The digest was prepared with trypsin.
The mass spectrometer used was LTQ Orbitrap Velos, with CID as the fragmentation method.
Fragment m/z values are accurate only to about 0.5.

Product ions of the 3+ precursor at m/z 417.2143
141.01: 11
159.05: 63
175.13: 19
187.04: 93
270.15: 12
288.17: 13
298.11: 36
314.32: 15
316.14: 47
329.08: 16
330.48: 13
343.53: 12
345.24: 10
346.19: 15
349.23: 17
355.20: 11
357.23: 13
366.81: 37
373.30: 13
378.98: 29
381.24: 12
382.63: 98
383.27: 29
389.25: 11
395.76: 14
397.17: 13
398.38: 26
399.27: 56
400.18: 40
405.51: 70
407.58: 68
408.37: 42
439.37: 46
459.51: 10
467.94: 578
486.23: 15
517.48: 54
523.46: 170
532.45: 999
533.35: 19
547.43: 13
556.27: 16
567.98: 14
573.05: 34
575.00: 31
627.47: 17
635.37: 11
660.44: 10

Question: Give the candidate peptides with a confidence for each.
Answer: DAEGIHPANLGR (99%)

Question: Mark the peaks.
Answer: {"159.05": "a2", "187.04": "b2", "298.11": "b3-H2O", "316.14": "b3", "382.63": "y7(2+)", "439.37": "y8(2+)", "467.94": "y9(2+)", "523.46": "y10-H2O(2+)", "532.45": "y10(2+)"}

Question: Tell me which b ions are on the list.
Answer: b2 and b3.